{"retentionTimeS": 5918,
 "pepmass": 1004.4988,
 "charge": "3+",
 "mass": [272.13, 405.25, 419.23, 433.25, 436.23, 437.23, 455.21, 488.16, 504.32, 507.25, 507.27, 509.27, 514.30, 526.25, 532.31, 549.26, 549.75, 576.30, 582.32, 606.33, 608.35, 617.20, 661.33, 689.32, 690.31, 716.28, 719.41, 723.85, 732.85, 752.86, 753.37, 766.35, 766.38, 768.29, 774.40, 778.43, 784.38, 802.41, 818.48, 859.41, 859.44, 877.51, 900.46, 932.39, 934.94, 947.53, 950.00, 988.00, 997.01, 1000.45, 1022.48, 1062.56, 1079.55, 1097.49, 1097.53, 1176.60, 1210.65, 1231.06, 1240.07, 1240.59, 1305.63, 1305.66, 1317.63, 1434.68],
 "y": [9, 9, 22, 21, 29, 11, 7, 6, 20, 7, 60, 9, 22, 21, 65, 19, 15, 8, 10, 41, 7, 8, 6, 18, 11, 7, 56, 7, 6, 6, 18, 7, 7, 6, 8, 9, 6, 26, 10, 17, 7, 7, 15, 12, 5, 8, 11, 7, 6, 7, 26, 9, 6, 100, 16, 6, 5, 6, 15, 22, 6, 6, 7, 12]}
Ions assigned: 436.23 y4 | 507.27 y5 +A | 606.33 y6 +V | 719.41 y7 +L | 818.48 y8 +V | 947.53 y9 +E | 1062.56 y10 +D | 1176.60 y11 +N | 1305.63 y12 +E | 1434.68 y13 +E | 1240.59 y22^2+ | 433.25 b4 | 532.31 b5 +V | 859.41 b8 +PN[Deamidated]D | 1317.63 b12 | 514.30 b5-H2O | 405.25 a4 | 504.32 a5 | 419.23 internal TAFV | 488.16 internal EEND
Peptide: ITAFVPN[Deamidated]DGC[Propionamide]LNFIEENDEVLVAGFGR [favoured] or ITAFVPNDGC[Propionamide]LNFIEENDEVLVAGFGR selected as M+1 [outside chance] or ITAFVPNDGC[Propionamide]LN[Deamidated]FIEENDEVLVAGFGR [outside chance]
From protein: Small ribosomal subunit protein uS12 (RPS23, P62266)
Position in protein: 81-107
Taxon: Homo sapiens
Precursor neutral mass: 3010.475 Da

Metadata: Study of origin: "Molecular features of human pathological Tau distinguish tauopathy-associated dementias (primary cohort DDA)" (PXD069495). Material from Homo sapiens was analysed. The proteins had been digested by trypsin. Acquisition instrument: timsTOF Pro.